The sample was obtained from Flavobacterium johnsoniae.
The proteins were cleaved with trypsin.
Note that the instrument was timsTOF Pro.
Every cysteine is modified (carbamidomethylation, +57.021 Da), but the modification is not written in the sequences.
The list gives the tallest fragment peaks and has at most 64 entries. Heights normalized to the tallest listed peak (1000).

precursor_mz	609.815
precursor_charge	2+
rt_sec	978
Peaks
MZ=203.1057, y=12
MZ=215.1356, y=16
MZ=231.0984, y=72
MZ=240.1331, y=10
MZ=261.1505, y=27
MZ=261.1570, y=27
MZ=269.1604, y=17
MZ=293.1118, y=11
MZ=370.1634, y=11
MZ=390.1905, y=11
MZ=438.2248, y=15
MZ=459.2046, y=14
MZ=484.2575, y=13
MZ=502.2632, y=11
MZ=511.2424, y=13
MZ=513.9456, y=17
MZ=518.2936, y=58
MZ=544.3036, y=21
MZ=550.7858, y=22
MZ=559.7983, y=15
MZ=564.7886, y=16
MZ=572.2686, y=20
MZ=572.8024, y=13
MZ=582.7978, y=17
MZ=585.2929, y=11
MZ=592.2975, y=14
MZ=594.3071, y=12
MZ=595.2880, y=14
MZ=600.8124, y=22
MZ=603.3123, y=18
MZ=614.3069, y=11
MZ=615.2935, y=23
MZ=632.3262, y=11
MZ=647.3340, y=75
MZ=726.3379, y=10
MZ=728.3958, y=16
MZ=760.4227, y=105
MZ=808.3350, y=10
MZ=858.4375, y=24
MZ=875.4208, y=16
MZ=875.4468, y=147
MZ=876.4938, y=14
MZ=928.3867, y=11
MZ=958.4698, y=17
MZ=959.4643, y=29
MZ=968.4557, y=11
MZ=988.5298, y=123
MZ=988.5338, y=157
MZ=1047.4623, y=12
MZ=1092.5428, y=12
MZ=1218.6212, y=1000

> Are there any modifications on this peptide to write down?
The answer is no.

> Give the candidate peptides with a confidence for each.
TEIDIEKENK
Assignment confidence: firm, 99%

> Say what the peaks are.
261.1570 is y2; 518.2936 is y4; 647.3340 is y5; 760.4227 is y6; 875.4468 is y7; 438.2248 is y7²⁺; 988.5298 is y8; 231.0984 is b2; 459.2046 is b4; 958.4698 is b8; 858.4375 is y7-NH3; 550.7858 is y9-NH3²⁺; 203.1057 is a2; 600.8124 is precursor-H2O²⁺; 1218.6212 is precursor

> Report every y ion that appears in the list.
y2, y4, y5, y6, y7 and y8.

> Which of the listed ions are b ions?
b2, b4 and b8.